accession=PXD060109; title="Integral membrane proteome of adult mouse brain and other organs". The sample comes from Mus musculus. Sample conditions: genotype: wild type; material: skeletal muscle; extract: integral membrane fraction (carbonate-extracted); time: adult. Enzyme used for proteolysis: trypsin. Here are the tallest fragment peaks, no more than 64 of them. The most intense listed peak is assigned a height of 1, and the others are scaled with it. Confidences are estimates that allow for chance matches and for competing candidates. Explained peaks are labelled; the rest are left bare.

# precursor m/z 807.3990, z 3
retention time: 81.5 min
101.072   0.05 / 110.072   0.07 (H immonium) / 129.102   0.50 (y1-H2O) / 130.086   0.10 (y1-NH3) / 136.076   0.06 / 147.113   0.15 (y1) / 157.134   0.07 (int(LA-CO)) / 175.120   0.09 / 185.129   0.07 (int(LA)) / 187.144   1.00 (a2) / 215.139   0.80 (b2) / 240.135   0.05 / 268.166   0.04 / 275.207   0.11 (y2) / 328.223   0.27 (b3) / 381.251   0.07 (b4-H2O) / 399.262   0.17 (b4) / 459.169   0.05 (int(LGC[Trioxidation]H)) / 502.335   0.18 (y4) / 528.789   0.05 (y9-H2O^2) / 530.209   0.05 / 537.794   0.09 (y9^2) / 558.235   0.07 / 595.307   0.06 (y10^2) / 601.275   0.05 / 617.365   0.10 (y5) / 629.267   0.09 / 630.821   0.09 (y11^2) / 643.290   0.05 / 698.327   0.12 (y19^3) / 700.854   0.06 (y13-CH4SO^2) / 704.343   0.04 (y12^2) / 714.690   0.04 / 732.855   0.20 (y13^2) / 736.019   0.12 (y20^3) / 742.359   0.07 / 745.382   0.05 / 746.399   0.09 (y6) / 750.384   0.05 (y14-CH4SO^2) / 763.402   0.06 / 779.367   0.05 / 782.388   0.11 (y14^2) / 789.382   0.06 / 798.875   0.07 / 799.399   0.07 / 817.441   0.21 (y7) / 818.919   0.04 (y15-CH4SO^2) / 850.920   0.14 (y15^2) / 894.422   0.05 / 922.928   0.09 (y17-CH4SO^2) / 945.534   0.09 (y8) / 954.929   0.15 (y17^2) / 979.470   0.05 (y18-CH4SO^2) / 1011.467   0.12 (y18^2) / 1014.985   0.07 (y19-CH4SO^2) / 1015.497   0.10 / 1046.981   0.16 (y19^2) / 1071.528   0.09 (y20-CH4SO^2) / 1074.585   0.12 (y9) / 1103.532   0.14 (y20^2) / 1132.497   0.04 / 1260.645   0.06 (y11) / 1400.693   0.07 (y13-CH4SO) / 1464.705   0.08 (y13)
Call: TLLALGC[Trioxidation]HVGM[Oxidation]ADEKAEDNLKK
ID confidence: good, 90%
Lower-ranked matches: nothing close
Formula: C100H170N28O37S2
Error: +1.2 ppm
Share of listed intensity explained: 84%
Bonds covered: 18 of 21
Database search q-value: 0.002
Protein: Ryanodine receptor 1 (Ryr1, E9PZQ0)
Position in protein: 932-953
Protein's organism: Mus musculus
Measured neutral mass: 2419.175 Da